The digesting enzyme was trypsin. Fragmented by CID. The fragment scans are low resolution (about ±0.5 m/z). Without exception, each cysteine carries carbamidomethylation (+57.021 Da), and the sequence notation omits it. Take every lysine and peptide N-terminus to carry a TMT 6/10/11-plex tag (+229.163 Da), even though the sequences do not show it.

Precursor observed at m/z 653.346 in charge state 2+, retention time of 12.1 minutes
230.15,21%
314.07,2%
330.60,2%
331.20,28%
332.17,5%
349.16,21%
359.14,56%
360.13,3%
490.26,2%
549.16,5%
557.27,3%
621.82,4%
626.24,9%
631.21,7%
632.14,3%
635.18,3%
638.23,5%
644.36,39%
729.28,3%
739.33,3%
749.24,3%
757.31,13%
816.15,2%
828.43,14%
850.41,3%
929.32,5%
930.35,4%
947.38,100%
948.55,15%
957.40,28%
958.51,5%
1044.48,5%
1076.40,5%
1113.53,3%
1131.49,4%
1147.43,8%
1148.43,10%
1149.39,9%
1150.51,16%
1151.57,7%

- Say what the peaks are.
  y9+ (947.38), b1+ (359.14), b7+ (957.40), a1+ or y3-H2O+ (331.20), y3+ (349.16), y9+ M+1 (948.55), b6+ (828.43), b5+ (757.31), b4-H2O+ (626.24), y9-H2O+ (929.32), b8+ (1044.48), y5+ (549.16), b7+ M+1 (958.51), b9+ (1131.49), b1+ M+1 (360.13), y7+ (749.24), b3+ (557.27), b9-H2O+ (1113.53), b5-H2O+ (739.33), y8+ (850.41), a5+ (729.28)

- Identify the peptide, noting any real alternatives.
  EPTSIAESSR
Probability correct: 99%